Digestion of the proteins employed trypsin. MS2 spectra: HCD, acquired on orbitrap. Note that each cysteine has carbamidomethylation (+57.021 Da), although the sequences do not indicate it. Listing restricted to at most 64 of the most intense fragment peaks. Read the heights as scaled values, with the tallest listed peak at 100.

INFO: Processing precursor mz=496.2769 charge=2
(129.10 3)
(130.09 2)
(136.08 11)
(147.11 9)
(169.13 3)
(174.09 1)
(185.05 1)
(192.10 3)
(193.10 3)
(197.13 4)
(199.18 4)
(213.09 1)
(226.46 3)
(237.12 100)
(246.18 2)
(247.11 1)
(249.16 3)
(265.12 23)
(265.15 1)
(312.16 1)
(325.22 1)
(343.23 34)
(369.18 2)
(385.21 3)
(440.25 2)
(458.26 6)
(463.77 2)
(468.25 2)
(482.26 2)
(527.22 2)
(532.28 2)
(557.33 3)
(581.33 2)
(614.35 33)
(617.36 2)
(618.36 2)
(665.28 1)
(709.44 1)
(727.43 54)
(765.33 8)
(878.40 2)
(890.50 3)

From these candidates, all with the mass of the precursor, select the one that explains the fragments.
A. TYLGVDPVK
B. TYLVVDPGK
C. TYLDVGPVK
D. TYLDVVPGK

It's A: TYLGVDPVK. Matched b and y ions by option: 9 for A, 5 for B, 7 for C and 5 for D.

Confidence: confident
Assigned peaks: 129.10 -> y1-H2O; 130.09 -> y1-NH3; 136.08 -> imm(Y); 147.11 -> y1; 169.13 -> internal-PV-CO; 197.13 -> internal-PV; 213.09 -> internal-DP; 237.12 -> a2; 246.18 -> y2; 247.11 -> b2-H2O; 265.12 -> b2; 312.16 -> internal-VDP; 325.22 -> y3-H2O; 343.23 -> y3; 369.18 -> internal-GVDP; 440.25 -> y4-H2O; 458.26 -> y4; 557.33 -> y5; 614.35 -> y6; 727.43 -> y7; 890.50 -> y8